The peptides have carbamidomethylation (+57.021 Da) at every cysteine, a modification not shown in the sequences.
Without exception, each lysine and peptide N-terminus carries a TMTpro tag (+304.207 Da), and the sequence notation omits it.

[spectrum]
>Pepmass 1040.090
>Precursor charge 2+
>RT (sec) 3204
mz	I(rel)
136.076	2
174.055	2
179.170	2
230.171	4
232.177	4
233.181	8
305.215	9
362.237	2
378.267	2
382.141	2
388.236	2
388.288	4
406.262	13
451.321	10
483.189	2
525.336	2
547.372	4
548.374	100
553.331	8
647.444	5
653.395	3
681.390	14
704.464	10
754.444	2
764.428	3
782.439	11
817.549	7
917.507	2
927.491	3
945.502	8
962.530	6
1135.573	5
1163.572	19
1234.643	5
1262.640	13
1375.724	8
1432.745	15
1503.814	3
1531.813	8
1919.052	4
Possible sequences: {"TFQTYW[Dioxidation]VLGVPK": 0.90}
Mods: dioxidation on W6
Formula: C87[13C]14H153N17[15N]4O25
Calculated monoisotopic mass: 2078.1698 Da
Intensity explained: 88%
Species: Homo sapiens
Observed mass: 2078.165 Da
Order not fixed by the main ion series: none
Fragment assignments:
| m/z | ion |
|---|---|
| 451.321 | y1 |
| 548.374 | y2 |
| 647.444 | y3 |
| 704.464 | y4 |
| 817.549 | y5 |
| 406.262 | b1 |
| 553.331 | b2 |
| 681.390 | b3 |
| 782.439 | b4 |
| 945.502 | b5 |
| 1163.572 | b6 |
| 1262.640 | b7 |
| 1375.724 | b8 |
| 1432.745 | b9 |
| 1531.813 | b10 |
| 764.428 | b4-H2O |
| 927.491 | b5-H2O |
| 378.267 | a1 |
| 525.336 | a2 |
| 653.395 | a3 |
| 754.444 | a4 |
| 917.507 | a5 |
| 1135.573 | a6 |
| 1234.643 | a7 |
| 1503.814 | a10 |
| 382.141 | internal YW[Dioxidation] |
| 483.189 | internal TYW[Dioxidation] |
| 136.076 | Y immonium |
| 305.215 | intact tag |

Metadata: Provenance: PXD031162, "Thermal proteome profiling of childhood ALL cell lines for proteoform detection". The analysed material came from Homo sapiens. The digest was prepared with trypsin. Instrument used: Q Exactive HF. Fragmentation used: HCD.